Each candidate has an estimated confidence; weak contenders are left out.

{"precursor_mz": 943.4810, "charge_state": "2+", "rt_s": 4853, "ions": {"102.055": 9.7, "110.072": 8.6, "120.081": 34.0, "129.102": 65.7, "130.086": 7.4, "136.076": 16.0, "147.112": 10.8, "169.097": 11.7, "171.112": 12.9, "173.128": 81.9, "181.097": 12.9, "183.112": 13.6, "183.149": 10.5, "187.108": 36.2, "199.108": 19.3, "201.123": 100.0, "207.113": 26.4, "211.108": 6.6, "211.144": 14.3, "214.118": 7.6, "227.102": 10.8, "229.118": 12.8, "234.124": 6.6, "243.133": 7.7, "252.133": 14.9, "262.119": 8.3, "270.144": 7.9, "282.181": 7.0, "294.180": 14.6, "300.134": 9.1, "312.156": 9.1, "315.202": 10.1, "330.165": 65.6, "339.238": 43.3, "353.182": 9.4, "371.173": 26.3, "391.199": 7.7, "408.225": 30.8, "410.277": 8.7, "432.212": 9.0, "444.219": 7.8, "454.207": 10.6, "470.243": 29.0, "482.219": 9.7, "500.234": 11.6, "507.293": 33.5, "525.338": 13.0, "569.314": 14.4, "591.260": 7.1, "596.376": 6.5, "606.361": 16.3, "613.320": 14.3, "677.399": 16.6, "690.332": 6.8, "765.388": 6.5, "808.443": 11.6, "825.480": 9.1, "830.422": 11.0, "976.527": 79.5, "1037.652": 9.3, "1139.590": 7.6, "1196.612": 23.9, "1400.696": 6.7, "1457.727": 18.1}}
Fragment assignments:
147.112 y1
294.180 y2
408.225 y3
507.293 y4
606.361 y5
677.399 y6
808.443 y7
976.527 y9
1139.590 y10
1196.612 y11
1400.696 y13
1457.727 y14
201.123 b2
330.165 b3
129.102 y1-H2O
130.086 y1-NH3
391.199 y3-NH3
183.112 b2-H2O
312.156 b3-H2O
173.128 a2
169.097 int PA
171.112 int AV
211.108 int EV-H2O
214.118 int VN
229.118 int EV
234.124 int NF-CO
243.133 int LE
262.119 int NF
371.173 int PAMA
470.243 int PAMAV
569.314 int PAMAVV
102.055 imm E
120.081 imm F
136.076 imm Y
Top candidate: SLEVGGFGYPAMAVVNFK
Match probability: 99%
Mods: none; Molecular formula: C88H132N20O24S; Theoretical neutral mass: 1884.9444 Da; Mass error: +1.6 ppm; Cleavages seen: 14 of 17; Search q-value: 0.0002; Protein match: Protein disulfide-isomerase A6 homolog (CaBP1, Q9V438); Protein positions: 344-361; Specificity: one end was not made by the enzyme; Stretches of unproven order: S1-L2, G6-F7, P10-A11

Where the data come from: Sample from Drosophila melanogaster. The proteins underwent trypsin digestion. MS/MS on Q Exactive, fragmentation by HCD.